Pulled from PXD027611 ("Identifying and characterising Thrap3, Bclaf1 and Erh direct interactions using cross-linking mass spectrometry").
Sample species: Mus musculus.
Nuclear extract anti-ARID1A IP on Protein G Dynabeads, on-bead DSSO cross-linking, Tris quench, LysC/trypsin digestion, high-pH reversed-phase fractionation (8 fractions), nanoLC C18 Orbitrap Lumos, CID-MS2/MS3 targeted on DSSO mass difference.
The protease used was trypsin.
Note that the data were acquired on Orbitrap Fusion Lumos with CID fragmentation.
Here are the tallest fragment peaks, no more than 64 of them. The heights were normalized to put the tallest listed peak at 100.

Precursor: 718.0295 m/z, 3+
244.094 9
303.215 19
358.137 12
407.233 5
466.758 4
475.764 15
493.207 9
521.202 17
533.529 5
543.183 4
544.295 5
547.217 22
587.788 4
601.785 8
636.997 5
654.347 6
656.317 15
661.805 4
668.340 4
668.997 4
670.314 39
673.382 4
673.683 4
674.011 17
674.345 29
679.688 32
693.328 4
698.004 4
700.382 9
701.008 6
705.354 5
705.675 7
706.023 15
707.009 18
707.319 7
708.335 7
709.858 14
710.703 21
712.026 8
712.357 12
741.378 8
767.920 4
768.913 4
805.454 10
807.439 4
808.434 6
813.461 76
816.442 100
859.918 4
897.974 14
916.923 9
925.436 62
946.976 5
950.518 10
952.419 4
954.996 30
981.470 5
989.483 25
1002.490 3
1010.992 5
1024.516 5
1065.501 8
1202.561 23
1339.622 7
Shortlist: no reliable match
Observed mass: 2151.067 Da